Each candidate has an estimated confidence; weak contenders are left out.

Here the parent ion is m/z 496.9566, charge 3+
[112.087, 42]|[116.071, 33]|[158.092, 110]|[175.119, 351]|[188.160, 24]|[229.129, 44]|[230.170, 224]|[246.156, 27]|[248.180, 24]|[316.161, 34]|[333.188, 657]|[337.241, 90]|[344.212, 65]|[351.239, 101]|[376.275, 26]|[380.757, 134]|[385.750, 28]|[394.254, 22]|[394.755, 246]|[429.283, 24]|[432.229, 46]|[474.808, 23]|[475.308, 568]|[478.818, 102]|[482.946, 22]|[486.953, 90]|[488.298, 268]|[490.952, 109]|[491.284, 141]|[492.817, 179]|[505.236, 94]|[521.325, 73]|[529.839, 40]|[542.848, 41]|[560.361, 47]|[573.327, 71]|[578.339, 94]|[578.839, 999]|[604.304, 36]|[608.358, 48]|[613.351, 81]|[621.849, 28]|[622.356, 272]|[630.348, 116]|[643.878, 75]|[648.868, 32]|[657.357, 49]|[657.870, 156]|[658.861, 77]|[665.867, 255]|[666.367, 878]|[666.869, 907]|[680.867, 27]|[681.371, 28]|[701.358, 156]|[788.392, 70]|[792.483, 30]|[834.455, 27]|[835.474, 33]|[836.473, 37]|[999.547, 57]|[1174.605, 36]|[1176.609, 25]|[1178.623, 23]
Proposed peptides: {"[+229.1629]-NK[+229.1629]SPVGDSAR": "99%"}
Mods: a TMT 6/10/11-plex tag on the N-terminus and a TMT 6/10/11-plex tag on K2
Theoretical neutral mass: 1487.8462 Da
Share of listed intensity explained: 50%
Bond coverage: 9 of 9
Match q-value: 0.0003
Protein: beta-glucosidase (CTHT_0070390, G0SHK8)
Position in protein: 189-198
Protein's organism: Chaetomium thermophilum
Measured neutral mass: 1487.848 Da
Marked peaks:
  112.09 R-NH3 immonium
  158.09 y1-NH3
  175.12 y1
  229.13 y2-NH3
  230.17 tag ion
  246.16 y2
  316.16 y3-NH3
  333.19 y3
  344.21 b1
  351.24 b2^2
  385.75 b3-H2O^2
  394.76 b3^2
  490.95 precursor-H2O^3
  491.28 precursor-NH3^3
  492.82 b5^2
  505.24 y5
  521.33 b6^2
  573.33 y9^2
  578.84 b7^2
  604.30 y6
  613.35 b8-H2O^2
  622.36 b8^2
  648.87 b9-H2O^2
  657.87 b9^2
  701.36 y7
  788.39 y8

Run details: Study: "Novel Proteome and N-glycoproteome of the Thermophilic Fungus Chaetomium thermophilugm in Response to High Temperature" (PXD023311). The origin of the sample is Thermochaetoides thermophila. The digesting enzyme was trypsin. Which instrument and fragmentation? Q Exactive Plus and HCD.